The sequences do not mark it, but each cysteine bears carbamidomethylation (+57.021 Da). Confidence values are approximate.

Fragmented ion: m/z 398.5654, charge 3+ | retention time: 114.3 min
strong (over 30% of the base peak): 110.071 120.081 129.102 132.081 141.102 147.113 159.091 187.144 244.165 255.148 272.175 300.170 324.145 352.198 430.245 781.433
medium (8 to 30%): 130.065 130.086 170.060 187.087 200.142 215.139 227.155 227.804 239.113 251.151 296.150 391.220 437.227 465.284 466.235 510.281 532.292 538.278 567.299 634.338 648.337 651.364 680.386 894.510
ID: LWLTLHWPK
Posterior probability: 0.99
Chemical formula: C61H88N14O11 | Calculated mass: 1192.6757 Da | Precursor mass error: -1.1 ppm | Explained intensity: 66% | Source protein: Gem-associated protein 5 (Gemin5, Q8BX17) | Position in protein: 285-293 | Species: Mus musculus | Precursor neutral mass: 1192.674 Da
Fragment assignments: 159.09 imm. W | 272.18 a2 | 352.20 int(TLH) | 110.07 imm. H | 781.43 y6 | 324.15 int(HW) | 430.25 y3 | 187.14 int(LT-CO) | 244.17 y2 | 147.11 y1 | 129.10 y1-H2O | 300.17 b2 | 538.28 int(TLHW) | 215.14 int(LT) | 437.23 int(LHW) | 296.15 int(HW-CO) | 567.30 y4 | 130.09 y1-NH3 | 251.15 int(LH) | 532.29 y8-NH3(2+) | 680.39 y5 | 465.28 int(LTLH) | 894.51 y7 | 391.22 y6(2+)

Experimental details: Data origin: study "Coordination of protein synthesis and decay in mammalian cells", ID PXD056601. Species: Mus musculus. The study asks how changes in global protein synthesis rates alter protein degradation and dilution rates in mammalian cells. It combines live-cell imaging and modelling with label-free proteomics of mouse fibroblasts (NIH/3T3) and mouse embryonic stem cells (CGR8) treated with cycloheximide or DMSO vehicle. Proteins were cut into peptides with trypsin. The spectra come from Orbitrap Exploris 480, and fragmentation was by HCD.